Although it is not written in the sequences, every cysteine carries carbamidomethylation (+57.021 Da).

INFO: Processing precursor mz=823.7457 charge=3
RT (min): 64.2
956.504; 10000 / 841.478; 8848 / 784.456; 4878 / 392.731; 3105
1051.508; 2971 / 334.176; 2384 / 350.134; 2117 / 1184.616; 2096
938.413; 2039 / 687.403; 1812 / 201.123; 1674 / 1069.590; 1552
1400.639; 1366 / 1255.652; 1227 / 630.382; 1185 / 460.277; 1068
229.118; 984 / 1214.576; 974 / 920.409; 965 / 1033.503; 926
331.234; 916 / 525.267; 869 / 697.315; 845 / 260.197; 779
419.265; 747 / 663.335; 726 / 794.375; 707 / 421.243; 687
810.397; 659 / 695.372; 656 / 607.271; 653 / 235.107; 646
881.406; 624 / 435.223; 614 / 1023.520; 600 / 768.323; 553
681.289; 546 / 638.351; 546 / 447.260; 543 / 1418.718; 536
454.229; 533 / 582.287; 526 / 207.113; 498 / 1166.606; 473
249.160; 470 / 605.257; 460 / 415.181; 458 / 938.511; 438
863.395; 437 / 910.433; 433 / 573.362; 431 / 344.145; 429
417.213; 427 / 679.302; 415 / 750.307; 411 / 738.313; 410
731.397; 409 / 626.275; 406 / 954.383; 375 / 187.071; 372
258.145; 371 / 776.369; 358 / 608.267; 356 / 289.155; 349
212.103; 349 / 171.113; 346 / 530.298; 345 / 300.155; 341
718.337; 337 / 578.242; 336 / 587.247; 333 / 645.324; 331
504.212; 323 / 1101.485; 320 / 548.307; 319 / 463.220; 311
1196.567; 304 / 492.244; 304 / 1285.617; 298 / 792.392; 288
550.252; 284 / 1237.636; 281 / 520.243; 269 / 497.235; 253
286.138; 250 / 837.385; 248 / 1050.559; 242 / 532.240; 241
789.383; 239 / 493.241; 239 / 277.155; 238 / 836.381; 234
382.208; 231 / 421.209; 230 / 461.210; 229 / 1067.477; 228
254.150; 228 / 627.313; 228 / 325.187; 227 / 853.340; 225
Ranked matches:
  IGYITDMSGLYADIDGPGGLEAIK (99%)
Mods: none | Theoretical neutral mass: 2468.2145 Da | Bonds covered: 20 of 23 | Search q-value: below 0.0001 | Organism: Cupriavidus necator | Precursor neutral mass: 2468.215 Da | Order not shown by the fragments: I1-G2, G9-L10, I23-K24
Explained peaks: y2 +IK (260.197) | y3 +A (331.234) | y4 +E (460.277) | y5 +L (573.362) | y6 +G (630.382) | y7 +G (687.403) | y8 +P (784.456) | y8^2+ (392.731) | y9 +G (841.478) | y9^2+ (421.243) | y10 +D (956.504) | y11 +I (1069.590) | y12 +D (1184.616) | y13 +A (1255.652) | y14 +Y (1418.718) | b2 +IG (171.113) | b3 +Y (334.176) | b4 +I (447.260) | b5 +T (548.307) | b6 +D (663.335) | b7 +M (794.375) | b8 +S (881.406) | b10 +GL (1051.508) | b11 +Y (1214.576) | b12 +A (1285.617) | b13 +D (1400.639) | y12-18 (1166.606) | y13-18 (1237.636) | b5-18 (530.298) | b6-18 (645.324) | b7-18 (776.369) | b8-18 (863.395) | b9-18 (920.409) | b10-18 (1033.503) | b11-18 (1196.567) | a4 (419.265) | a10 (1023.520) | int(AD) (187.071) | int(DI-28) (201.123) | int(YA-28) (207.113) | int(GPG) (212.103) | int(DI) (229.118) | int(YA) (235.107) | int(YI-28) (249.160) | int(SGL) (258.145) | int(YI) (277.155) | int(IDG) (286.138) | int(ADI) (300.155) | int(PGGL) (325.187) | int(DID) (344.145) | int(YAD) (350.134) | int(ADID) (415.181) | int(SGLY) (421.209) | int(GYIT) (435.223) | int(PGGLE) (454.229) | int(ITDM) (461.210) | int(LYAD) (463.220) | int(PGGLEA) (525.267)

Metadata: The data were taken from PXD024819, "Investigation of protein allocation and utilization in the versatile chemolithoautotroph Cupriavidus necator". Derived from Cupriavidus necator H16. Conditions of this sample: strain: H16 (DSM 428); genome: GCA_000009285.2; material: whole cells; setting: chemostat steady state; medium: minimal medium, ammonium limitation (fructose carbon source); dilution rate: 0.25 per hour. Cleavage enzyme: trypsin. MS/MS on Q Exactive HF, fragmentation by HCD.